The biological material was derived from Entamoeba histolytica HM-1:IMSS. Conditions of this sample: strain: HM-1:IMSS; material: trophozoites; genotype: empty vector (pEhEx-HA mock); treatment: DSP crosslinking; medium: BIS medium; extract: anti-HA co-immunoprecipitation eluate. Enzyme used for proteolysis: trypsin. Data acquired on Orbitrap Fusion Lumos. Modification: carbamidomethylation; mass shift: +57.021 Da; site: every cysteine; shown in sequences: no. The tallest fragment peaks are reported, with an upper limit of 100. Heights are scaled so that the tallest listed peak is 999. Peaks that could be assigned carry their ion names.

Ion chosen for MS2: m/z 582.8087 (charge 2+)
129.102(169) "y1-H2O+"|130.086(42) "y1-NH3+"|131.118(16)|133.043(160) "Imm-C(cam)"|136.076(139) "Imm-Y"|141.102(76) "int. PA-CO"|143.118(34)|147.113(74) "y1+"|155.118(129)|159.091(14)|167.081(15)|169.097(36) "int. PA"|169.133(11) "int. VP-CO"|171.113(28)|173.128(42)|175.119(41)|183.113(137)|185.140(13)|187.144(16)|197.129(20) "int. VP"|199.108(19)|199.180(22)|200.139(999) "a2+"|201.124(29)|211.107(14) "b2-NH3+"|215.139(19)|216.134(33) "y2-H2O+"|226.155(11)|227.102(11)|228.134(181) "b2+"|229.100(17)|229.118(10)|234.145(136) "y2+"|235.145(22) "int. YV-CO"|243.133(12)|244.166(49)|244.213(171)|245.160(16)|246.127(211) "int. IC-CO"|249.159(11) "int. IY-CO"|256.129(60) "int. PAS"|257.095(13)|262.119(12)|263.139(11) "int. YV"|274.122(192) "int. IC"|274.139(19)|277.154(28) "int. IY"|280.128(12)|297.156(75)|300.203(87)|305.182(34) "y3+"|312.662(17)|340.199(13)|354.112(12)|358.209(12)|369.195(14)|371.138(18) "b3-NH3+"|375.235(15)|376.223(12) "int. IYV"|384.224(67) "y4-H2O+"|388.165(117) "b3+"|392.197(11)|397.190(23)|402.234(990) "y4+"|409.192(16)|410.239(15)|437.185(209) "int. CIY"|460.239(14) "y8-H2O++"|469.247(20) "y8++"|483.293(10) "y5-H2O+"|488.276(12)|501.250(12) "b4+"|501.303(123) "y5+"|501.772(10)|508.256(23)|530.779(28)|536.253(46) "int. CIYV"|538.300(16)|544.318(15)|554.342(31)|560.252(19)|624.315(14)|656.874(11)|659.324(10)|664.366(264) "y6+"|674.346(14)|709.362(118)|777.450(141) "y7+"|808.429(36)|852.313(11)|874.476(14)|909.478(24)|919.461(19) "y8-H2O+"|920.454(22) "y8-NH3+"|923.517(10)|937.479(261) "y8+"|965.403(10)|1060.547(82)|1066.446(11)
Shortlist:
* NICIYVPASK, probability 99%
Organism: Entamoeba histolytica
Precursor neutral mass: 1163.603 Da
Order taken from the database: N1-I2